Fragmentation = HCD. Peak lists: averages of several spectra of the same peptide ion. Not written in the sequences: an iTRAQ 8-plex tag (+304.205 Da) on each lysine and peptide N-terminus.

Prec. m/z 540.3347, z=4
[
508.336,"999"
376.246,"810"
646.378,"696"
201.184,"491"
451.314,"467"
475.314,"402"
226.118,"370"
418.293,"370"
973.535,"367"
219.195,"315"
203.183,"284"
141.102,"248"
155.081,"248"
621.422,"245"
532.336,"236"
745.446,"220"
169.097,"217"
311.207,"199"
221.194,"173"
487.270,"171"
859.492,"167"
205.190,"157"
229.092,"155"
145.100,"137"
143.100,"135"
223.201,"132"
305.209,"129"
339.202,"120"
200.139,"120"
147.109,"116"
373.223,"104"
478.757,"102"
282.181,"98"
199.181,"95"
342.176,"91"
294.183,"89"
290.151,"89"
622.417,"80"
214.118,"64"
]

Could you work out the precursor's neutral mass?
Computed: 2157.310 Da. Method: (m/z − 1.00728) × 4.

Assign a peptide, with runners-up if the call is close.
AVGNVNNIIGPALIGK
Conf.: confident, 99%

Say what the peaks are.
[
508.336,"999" y2
376.246,"810" b1
646.378,"696" b4
201.184,"491" ?
451.314,"467" y1
475.314,"402" b2
226.118,"370" GPA internal
418.293,"370" ?
973.535,"367" b7
219.195,"315" ?
203.183,"284" ?
141.102,"248" PA-CO internal
155.081,"248" GP internal
621.422,"245" y3
532.336,"236" b3
745.446,"220" b5
169.097,"217" PA internal
311.207,"199" y3++
221.194,"173" ?
487.270,"171" ?
859.492,"167" b6
205.190,"157" ?
229.092,"155" NN internal
145.100,"137" ?
143.100,"135" ?
223.201,"132" ?
305.209,"129" cleaved tag
339.202,"120" IGPA internal
200.139,"120" ?
147.109,"116" ?
373.223,"104" ?
478.757,"102" ?
282.181,"98" PAL internal
199.181,"95" ?
342.176,"91" NNI internal
294.183,"89" ?
290.151,"89" ?
622.417,"80" y3 iso1
214.118,"64" NV internal
]

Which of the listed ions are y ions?
y1, y2 and y3.